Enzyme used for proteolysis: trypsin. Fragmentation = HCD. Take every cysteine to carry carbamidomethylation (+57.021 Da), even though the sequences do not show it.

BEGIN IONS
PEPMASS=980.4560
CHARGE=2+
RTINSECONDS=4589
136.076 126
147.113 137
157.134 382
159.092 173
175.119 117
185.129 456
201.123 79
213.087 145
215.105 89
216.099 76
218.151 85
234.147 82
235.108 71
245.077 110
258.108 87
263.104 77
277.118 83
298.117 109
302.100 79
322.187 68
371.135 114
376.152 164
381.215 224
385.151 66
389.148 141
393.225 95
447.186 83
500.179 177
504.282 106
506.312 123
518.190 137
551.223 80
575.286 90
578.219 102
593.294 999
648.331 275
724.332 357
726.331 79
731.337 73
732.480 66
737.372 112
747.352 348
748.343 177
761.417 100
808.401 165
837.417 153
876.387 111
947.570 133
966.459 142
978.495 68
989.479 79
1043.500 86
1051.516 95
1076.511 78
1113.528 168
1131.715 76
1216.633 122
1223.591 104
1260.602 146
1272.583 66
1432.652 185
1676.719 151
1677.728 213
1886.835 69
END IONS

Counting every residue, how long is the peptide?
Residue count: 17.

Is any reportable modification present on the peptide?
Nope.

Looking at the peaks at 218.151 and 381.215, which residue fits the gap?
The residue matching the gap of 163.064 is tyrosine (Y), residue mass 163.063.

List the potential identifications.
ALVDEGDFFEIMPDYAK
Confidence in the match: 99%

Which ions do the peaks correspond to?
147.113,y1
218.151,y2
381.215,y3
593.294,y5
724.332,y6
837.417,y7
966.459,y8
1113.528,y9
1260.602,y10
1432.652,y12
1676.719,y14
185.129,b2
201.123,y2-NH3
575.286,y5-H2O
157.134,a2
213.087,int PD
215.105,int VD
235.108,int YA
245.077,int DE
263.104,int DF
277.118,int FE
302.100,int DEG
376.152,int PDY
447.186,int PDYA
136.076,immonium Y
1677.728,y14 isotope

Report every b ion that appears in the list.
b2.